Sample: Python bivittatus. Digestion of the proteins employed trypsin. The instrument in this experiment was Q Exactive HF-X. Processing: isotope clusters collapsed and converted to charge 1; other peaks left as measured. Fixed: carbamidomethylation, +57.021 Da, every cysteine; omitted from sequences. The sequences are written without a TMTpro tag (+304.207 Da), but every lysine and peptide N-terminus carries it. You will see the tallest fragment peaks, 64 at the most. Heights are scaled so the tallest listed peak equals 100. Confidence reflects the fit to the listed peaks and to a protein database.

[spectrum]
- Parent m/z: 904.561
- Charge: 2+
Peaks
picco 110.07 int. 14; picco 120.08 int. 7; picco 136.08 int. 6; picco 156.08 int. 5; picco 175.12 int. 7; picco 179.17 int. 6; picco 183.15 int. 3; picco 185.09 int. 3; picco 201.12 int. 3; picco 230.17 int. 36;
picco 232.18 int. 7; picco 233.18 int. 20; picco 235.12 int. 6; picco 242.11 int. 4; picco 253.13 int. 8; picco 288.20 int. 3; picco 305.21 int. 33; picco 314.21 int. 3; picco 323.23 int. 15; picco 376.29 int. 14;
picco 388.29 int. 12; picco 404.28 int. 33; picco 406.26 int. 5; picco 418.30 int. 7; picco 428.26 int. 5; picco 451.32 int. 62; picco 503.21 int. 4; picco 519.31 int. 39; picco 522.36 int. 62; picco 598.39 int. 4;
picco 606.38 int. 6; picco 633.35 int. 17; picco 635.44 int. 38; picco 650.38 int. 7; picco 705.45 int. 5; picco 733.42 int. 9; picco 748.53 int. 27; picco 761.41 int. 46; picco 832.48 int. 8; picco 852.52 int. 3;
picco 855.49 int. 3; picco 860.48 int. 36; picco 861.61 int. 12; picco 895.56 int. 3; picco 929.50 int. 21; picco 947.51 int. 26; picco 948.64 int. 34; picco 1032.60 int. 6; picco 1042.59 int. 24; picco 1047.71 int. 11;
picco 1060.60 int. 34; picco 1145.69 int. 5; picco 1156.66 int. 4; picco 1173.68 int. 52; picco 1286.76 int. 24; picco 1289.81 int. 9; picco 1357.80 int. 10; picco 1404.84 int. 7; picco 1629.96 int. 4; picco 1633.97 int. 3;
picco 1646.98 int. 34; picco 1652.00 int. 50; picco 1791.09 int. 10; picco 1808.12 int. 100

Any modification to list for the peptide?
None to report.

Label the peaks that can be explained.
| m/z | ion |
|---|---|
| 1808.12 | precursor |
| 522.36 | y2 |
| 451.32 | y1 |
| 1173.68 | b8 |
| 761.41 | b4 |
| 519.31 | b2 |
| 635.44 | y3 |
| 860.48 | b5 |
| 1060.60 | b7 |
| 948.64 | y6 |
| 404.28 | b1 |
| 305.21 | whole tag |
| 748.53 | y4 |
| 947.51 | b6 |
| 1286.76 | b9 |
| 1042.59 | b7-H2O |
| 929.50 | b6-H2O |
| 633.35 | b3 |
| 376.29 | a1 |
| 861.61 | y5 |
| 1047.71 | y7 |
| 1357.80 | b10 |
| 1289.81 | y9 |
| 733.42 | a4 |
| 832.48 | a5 |
| 1404.84 | y10 |
| 1032.60 | a7 |
| 1145.69 | a8 |
| 1156.66 | b8-NH3 |
| 314.21 | SLL internal |
| 895.56 | precursor-H2O 2+ |
| 201.12 | SL internal |

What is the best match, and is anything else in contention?
VDNQVSLLIAK (99%)

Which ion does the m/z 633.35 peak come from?
m/z 633.35 = b3; the first 3 residues (VDN), charge 1+.

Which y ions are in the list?
y1, y2, y3, y4, y5, y6, y7, y9 and y10.

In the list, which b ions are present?
b1, b2, b3, b4, b5, b6, b7, b8, b9 and b10.